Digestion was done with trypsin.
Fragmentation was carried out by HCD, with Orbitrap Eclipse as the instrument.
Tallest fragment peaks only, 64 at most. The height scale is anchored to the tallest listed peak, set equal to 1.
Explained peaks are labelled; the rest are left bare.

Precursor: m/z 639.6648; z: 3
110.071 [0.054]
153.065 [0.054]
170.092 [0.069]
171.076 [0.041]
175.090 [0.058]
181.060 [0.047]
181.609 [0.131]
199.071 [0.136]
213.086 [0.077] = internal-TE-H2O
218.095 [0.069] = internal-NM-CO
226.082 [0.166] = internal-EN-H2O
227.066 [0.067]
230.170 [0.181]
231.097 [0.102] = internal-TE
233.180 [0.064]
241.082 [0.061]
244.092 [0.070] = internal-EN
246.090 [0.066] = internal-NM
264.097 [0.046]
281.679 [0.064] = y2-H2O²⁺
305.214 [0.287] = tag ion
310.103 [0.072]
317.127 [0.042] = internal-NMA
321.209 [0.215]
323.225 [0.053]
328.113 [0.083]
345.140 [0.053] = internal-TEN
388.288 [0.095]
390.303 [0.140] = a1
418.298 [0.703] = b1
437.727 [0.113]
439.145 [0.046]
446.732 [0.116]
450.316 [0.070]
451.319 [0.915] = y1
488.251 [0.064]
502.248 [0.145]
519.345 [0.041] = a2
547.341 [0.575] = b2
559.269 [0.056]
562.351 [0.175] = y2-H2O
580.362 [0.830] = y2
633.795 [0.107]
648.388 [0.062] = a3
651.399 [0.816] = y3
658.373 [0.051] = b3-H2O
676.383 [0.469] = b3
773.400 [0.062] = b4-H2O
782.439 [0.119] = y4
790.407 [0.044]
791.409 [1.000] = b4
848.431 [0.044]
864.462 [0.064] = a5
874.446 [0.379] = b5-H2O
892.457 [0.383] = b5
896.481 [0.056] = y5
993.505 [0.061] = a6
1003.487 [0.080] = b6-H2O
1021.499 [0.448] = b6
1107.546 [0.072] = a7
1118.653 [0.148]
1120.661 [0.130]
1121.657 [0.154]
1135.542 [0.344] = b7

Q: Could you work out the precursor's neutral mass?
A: 1915.973 Da [(m/z − 1.00728) × 3].

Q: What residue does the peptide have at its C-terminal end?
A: Lysine (K).

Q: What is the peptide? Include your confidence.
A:
1) [TMTpro]-IEEDTENMAEK[TMTpro] (high, 99%)

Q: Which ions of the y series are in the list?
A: y1, y2, y3, y4 and y5.